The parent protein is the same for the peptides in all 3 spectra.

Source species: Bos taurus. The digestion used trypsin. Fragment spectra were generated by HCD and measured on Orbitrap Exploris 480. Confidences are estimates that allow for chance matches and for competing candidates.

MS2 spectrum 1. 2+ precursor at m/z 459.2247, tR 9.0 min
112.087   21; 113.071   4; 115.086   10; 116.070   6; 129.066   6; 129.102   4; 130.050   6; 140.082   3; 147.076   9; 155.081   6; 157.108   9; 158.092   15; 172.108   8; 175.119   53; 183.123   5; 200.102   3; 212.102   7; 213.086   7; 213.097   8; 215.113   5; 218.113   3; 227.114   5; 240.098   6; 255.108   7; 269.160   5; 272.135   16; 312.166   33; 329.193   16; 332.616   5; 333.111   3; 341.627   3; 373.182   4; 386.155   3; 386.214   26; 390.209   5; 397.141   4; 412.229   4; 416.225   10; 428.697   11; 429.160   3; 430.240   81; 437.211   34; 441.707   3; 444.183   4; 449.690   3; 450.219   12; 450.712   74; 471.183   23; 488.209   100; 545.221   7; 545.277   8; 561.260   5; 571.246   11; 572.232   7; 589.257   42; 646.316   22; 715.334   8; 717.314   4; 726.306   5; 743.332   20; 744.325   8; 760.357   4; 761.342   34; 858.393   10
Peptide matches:
* RDTDTPGR [0.99]
Fragment annotation:
488.21: b(4)
430.24: y(4)
450.71: parent-NH3 2+
175.12: y(1)
589.26: b(5)
761.34: y(7)
312.17: y(3)-NH3
471.18: b(4)-NH3
646.32: y(6)
112.09: imm R-NH3
743.33: b(7)
329.19: y(3)
272.14: b(2)
158.09: y(1)-NH3
450.22: parent-H2O 2+
571.25: b(5)-H2O
157.11: y(1)-H2O
715.33: a(7)
572.23: b(5)-NH3
255.11: b(2)-NH3
155.08: internal-PG
215.11: y(2)-NH3
561.26: a(5)
726.31: b(7)-NH3
373.18: b(3)
412.23: y(4)-H2O

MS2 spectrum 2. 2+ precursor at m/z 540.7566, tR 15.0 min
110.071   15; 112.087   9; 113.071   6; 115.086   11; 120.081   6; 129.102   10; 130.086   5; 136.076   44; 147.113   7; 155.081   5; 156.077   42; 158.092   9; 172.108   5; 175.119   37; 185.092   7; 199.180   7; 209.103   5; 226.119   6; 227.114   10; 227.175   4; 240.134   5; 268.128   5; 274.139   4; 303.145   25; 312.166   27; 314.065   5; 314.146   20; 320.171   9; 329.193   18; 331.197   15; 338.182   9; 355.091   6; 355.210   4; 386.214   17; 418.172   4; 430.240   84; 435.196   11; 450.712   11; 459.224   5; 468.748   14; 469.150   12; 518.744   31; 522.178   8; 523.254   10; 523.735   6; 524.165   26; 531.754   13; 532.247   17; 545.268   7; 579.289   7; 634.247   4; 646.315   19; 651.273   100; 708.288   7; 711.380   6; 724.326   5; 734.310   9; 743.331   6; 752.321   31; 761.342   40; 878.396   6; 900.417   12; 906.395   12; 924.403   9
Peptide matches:
* YRDTDTPGR [0.99]
Fragment annotation:
651.27: b(5)
430.24: y(4)
136.08: imm Y
761.34: y(7)
175.12: y(1)
752.32: b(6)
312.17: y(3)-NH3
303.15: b(2)-NH3
646.32: y(6)
329.19: y(3)
532.25: parent-NH3 2+
531.75: parent-H2O 2+
906.40: b(8)
900.42: y(8)-NH3
450.71: y(8)-NH3 2+
435.20: b(3)
112.09: imm R-NH3
158.09: y(1)-NH3
320.17: b(2)
734.31: b(6)-H2O
545.27: y(5)
743.33: y(7)-H2O
878.40: a(8)
724.33: a(6)
459.22: y(8) 2+
155.08: internal-PG
418.17: b(3)-NH3
634.25: b(5)-NH3

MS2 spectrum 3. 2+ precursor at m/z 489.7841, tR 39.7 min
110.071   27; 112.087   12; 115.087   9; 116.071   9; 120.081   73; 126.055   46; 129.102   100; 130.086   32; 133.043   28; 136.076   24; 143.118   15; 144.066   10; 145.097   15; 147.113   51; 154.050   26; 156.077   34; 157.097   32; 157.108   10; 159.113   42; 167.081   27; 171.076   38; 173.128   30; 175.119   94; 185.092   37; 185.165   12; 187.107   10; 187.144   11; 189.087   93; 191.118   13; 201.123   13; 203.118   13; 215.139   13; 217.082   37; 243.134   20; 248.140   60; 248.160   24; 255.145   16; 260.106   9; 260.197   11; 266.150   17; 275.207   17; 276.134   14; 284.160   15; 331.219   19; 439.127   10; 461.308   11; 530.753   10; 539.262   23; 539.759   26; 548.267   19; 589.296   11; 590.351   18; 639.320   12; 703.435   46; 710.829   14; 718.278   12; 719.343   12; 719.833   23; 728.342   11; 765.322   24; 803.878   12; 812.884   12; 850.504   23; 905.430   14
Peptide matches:
* (+57.02)-AFLESVKK [0.85]
Fragment annotation:
129.10: y(1)-H2O
120.08: imm F
248.14: a(2)
147.11: y(1)
703.44: y(6)
130.09: y(1)-NH3
850.50: y(7)
590.35: y(5)
275.21: y(2)
276.13: b(2)
461.31: y(4)

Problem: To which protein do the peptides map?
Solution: Peripherin-2 (PRPH2, P17810).

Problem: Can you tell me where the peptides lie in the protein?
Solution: YRDTDTPGR (141-149), RDTDTPGR (142-149), AFLESVKK (318-325).

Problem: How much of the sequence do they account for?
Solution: Coverage = 17/346 residues = 5%.